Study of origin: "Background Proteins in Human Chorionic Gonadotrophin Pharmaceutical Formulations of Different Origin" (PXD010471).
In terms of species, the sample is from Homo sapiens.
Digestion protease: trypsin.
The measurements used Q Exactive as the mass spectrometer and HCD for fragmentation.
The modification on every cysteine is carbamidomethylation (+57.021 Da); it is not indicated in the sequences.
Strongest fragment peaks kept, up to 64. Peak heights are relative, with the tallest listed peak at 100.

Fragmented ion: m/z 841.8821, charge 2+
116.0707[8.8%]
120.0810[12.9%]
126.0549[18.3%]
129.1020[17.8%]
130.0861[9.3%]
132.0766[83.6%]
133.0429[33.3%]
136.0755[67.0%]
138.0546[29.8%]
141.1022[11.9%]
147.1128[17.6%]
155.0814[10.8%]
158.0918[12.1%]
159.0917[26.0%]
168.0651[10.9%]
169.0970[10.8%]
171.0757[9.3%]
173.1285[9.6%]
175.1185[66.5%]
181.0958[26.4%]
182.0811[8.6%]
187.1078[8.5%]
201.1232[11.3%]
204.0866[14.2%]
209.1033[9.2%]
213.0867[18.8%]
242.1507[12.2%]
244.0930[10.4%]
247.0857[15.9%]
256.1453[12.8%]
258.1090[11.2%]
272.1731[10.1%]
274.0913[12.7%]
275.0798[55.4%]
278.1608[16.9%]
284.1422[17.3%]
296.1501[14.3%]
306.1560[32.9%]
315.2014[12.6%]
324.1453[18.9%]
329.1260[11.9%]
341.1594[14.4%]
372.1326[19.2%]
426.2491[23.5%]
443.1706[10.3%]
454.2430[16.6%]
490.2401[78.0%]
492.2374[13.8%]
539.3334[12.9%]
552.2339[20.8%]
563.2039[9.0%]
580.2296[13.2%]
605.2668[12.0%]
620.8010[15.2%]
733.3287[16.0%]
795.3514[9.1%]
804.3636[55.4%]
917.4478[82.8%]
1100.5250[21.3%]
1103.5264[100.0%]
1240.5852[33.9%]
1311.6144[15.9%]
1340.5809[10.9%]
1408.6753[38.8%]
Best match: NCPAHWLAQDWER (99%)
Molecular formula: C74H103N23O21S
Monoisotopic mass: 1681.7420 Da
Precursor mass error: +4.6 ppm
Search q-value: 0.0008
Protein match: ADAMTS-like protein 2 (ADAMTSL2, Q86TH1)
Protein positions: 793-805
Taxon: Homo sapiens
Residues whose order the peaks leave open: N1-C2, W11-E12
Peak assignments: 175.1185 y1; 490.2401 y3; 605.2668 y4; 733.3287 y5; 804.3636 y6; 917.4478 y7; 1103.5264 y8; 1240.5852 y9; 620.8010 y9++; 1311.6144 y10; 1408.6753 y11; 275.0798 b2; 372.1326 b3; 443.1706 b4; 580.2296 b5; 158.0918 y1-NH3; 563.2039 b5-NH3; 247.0857 a2; 552.2339 a5; 141.1022 internal-PA-CO; 169.0970 internal-PA; 209.1033 internal-AH; 244.0930 internal-QD; 296.1501 internal-HW-CO; 306.1560 internal-PAH; 324.1453 internal-HW; 329.1260 internal-CPA; 492.2374 internal-PAHW; 133.0429 immonium C(cam); 159.0917 immonium W